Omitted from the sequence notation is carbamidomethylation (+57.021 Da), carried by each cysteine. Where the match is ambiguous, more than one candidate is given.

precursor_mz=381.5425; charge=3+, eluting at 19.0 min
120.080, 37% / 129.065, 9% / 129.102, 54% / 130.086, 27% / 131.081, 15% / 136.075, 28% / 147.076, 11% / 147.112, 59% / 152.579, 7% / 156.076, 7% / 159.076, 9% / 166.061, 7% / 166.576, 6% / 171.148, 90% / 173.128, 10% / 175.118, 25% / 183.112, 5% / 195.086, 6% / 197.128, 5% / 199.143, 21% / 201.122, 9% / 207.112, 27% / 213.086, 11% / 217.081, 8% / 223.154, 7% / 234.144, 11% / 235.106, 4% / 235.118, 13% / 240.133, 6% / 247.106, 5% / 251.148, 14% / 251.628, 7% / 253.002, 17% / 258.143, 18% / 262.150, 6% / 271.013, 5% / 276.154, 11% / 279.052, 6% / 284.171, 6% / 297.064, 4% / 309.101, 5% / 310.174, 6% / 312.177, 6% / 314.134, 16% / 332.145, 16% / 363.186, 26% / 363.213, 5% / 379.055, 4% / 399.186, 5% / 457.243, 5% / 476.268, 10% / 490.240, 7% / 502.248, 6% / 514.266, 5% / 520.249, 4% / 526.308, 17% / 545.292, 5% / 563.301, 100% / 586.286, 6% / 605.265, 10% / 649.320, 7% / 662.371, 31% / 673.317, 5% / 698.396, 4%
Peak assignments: {"y1+": 147.11, "y1-H2O+": 129.10, "Imm-F": 120.08, "y1-NH3+": 130.09, "b3-H2O+": 314.13, "b3+": 332.15, "b5++": 251.63, "b6+": 649.32, "b2+": 195.09, "y2+": 284.17, "b5+": 502.25, "b3++": 166.58, "y3-H2O+": 363.21, "y6+": 698.40}
Top candidate: HGHLGFLPHK (prob. 0.99)
Chemical formula: C54H79N17O11; Theoretical neutral mass: 1141.6145 Da; Intensity explained: 27%; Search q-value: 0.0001; Protein's organism: Mus musculus; Observed mass: 1141.606 Da; Order not fixed by the main ion series: H1-G2, L7-P8

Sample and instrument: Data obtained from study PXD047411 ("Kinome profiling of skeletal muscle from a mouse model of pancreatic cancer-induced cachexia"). In terms of species, the sample is from Mus musculus. Recorded for this sample: strain: C57BL/6J; material: quadriceps muscle; extract: multiplexed kinase inhibitor bead enrichment. Enzyme used for proteolysis: trypsin. Note that the data were acquired on Q Exactive HF with HCD fragmentation.